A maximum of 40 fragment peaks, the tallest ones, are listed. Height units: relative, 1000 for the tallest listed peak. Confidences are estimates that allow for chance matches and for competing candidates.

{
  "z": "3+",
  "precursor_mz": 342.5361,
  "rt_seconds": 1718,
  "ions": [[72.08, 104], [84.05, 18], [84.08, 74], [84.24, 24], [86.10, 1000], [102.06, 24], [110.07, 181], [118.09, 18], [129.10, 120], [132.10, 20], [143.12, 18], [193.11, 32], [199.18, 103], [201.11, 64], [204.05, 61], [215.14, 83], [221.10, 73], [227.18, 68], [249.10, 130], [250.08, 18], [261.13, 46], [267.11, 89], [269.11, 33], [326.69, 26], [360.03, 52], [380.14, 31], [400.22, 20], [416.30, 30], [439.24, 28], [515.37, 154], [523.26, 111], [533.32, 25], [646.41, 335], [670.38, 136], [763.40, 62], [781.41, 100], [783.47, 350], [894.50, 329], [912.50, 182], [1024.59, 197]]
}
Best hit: LEHMVRKI
Assignment confidence: confident
Could also be: none found
PTMs: none
Molecular formula: C45H80N14O11S
Explained intensity: 69%
Bond coverage: 6 of 7
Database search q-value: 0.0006
Protein: D-aminoacyl-tRNA deacylase 1 (DTD1, Q8TEA8)
Observed mass: 1024.586 Da
Assigned peaks: y1 = 132.10 | y3 = 416.30 | y4 = 515.37 | y5 = 646.41 | y6 = 783.47 | y7 = 912.50 | b7 = 894.50 | b7-NH3++ = 439.24 | a2 = 215.14 | int. EH-H2O = 249.10 | int. EH = 267.11 | int. HM = 269.11 | Imm-V = 72.08 | Imm-E-H2O = 84.05 | Imm-K-NH3 = 84.08 | Imm-L/I = 86.10 | Imm-E = 102.06 | Imm-H = 110.07

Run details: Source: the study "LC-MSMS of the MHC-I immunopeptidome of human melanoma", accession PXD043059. Sample source (organism): Homo sapiens. Conditions of this sample: extract: MHC class I immunoprecipitated peptides. Data were acquired on peptides that had not been treated with a protease. Source instrument: orbitrap.